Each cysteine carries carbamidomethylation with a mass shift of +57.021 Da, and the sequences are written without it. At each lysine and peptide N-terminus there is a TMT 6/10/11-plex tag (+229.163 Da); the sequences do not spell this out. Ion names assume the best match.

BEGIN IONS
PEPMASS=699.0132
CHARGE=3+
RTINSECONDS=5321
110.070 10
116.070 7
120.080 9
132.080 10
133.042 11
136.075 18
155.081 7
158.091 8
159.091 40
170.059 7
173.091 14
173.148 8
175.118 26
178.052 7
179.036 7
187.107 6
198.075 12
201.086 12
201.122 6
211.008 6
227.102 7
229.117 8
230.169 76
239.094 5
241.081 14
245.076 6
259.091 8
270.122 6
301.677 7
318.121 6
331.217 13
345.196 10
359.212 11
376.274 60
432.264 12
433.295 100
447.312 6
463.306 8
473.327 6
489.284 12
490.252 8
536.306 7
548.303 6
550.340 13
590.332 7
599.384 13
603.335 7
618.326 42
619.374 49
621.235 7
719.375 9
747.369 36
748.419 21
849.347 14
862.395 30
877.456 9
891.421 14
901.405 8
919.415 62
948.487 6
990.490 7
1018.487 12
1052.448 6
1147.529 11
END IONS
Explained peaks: 159.091 imm W | 173.091 EA-28 internal | 201.086 EA internal | 201.122 VE-28 internal | 229.117 VE internal | 230.169 tag ion | 241.081 EE-18 internal | 245.076 EN(deam) internal | 259.091 EE internal | 301.677 y3-17(2+) | 331.217 b1 | 376.274 y1 | 432.264 b2 | 433.295 y2 | 489.284 b3 | 590.332 a4 | 618.326 b4 | 619.374 y3 | 719.375 a5 | 747.369 b5 | 748.419 y4 | 862.395 b6 | 877.456 y5 | 891.421 a7 | 901.405 b7-18 | 919.415 b7 | 948.487 y6 | 990.490 a8 | 1018.487 b8 | 1147.529 b9
Best match: TTGEEN(deam)GVEAEEWGK
Confidence: 99%
Molecular formula: C84[13C]8H141N19[15N]2O34; Intensity explained: 70%; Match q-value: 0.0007; Source protein: Dynamin-1-like protein (DNM1L, O00429); Location: 78-92; Order not fixed by the main ion series: none

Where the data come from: Taxonomy: Homo sapiens. Sample conditions: strain: KKU-055; material: biliary tract cancer cells; extract: whole proteome. Protein cleavage by trypsin. The experiment used Q Exactive as its mass spectrometer.